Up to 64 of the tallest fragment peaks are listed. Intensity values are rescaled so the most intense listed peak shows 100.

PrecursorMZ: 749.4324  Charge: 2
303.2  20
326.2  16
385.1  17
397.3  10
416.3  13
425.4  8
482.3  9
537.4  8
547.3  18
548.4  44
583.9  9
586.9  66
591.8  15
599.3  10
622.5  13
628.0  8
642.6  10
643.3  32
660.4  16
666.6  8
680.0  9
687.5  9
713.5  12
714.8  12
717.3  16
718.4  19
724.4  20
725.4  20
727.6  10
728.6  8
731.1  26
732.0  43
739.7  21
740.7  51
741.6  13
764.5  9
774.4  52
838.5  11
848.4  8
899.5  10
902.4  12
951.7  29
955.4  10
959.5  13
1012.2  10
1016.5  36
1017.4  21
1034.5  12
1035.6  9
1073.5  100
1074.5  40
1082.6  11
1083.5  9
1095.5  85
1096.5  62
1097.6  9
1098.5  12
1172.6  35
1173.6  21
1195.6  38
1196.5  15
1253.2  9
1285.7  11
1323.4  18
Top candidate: VLIVGGGQGGIMLGAR
How sure: high, 99%
Other candidates: none in contention
Formula: C65H116N20O18S | Monoisotopic mass: 1496.8497 Da | Mass error: +0.4 ppm | Share of listed intensity explained: 56% | Protein match: Flavin-containing monooxygenase (KP509_34G041100, A0A8T2QKK6) | Measured neutral mass: 1496.850 Da | Cleavage: one end was not made by the enzyme
Matched peaks: y3+ = 303.2, y4+ = 416.3, y5+ = 547.3, y6+ = 660.4, y7+ = 717.3, y8+ = 774.4, y9+ = 902.4, y10+ = 959.5, y11+ = 1016.5, y12+ = 1073.5, y12++ = 537.4, y13+ = 1172.6, y13++ = 586.9, y14+ = 1285.7, b3+ = 326.2, b4+ = 425.4, b5+ = 482.3, b8+ = 724.4, b10+ = 838.5, b11+ = 951.7, b12+ = 1082.6, b13+ = 1195.6, b9-NH3+ = 764.5, a4+ = 397.3, y14++ or y6-NH3+ = 643.3, precursor-H2O++ = 740.7, y11+ isotope = 1017.4, y12+ isotope = 1074.5, b12+ isotope = 1083.5, y13+ isotope = 1173.6, b13+ isotope = 1196.5

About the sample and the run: The sample originates from Ceratopteris richardii. Conditions of this sample: run type: fraction series; material: frond extract; extract: native extract, size exclusion chromatography. Cleaved with trypsin. Instrument: Orbitrap Fusion. Fragment tolerance: 0.5 m/z.